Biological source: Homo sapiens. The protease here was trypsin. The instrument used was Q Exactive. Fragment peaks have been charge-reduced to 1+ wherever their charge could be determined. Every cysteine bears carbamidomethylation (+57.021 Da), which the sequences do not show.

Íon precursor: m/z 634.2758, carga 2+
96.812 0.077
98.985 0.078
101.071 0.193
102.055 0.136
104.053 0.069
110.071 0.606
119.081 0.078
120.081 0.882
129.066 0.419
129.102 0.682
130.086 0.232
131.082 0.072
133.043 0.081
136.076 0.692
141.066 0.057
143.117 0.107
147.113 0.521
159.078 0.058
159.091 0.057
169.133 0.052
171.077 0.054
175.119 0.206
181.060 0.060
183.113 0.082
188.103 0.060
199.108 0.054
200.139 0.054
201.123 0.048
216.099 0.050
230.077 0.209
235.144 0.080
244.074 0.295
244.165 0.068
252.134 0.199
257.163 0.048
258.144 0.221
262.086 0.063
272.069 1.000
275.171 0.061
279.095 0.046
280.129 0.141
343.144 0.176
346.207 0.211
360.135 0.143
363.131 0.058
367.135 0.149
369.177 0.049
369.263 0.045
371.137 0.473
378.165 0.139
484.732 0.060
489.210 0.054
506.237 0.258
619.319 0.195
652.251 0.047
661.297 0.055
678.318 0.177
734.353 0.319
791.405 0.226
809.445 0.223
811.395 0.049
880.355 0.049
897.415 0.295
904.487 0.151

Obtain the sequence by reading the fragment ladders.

The precursor m/z of 634.2758 at charge 2+ translates to a neutral mass of 1266.537 Da.

With water plus a proton (19.018) as the starting point, the y ladder from the C-terminus reads:
y1 147.113: +128.095 = K
y2 275.171: +128.058 = Q
y3 346.207: +71.036 = A
y4 506.237: +160.030 = C(+57.02)
y5 619.319: +113.082 = L/I
y6 734.353: +115.034 = D
y7 897.415: +163.062 = Y
From the last y ion to the whole peptide (MH+): 370.13 = a gap that this step does not resolve

b ions in order from the N-terminus, measured from a proton (1.007):
b? 272.069: +271.062 = a gap that this step does not resolve
b? 371.137: +99.068 = V

Partial sequence: <gap 271.062>VYDLCAQK. Read L as L or I.

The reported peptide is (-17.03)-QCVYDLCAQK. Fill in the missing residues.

(-17.03)-QC(+57.02) weighs 271.063, for the gap of 271.062.
Its calculated mass is 1266.537 Da, and the precursor gives 1266.537.

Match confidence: 0.99
Assigned peaks:
101.071 Imm-Q
129.102 y_1-H2O
130.086 y_1-NH3
133.043 Imm-C(cam)
136.076 Imm-Y
147.113 y_1
244.074 a_2
258.144 y_2-NH3
272.069 b_2
275.171 y_2
279.095 int YD
343.144 a_3
346.207 y_3
360.135 int CAQ
371.137 b_3
378.165 int VYD
489.210 y_4-NH3
506.237 y_4
619.319 y_5
734.353 y_6
897.415 y_7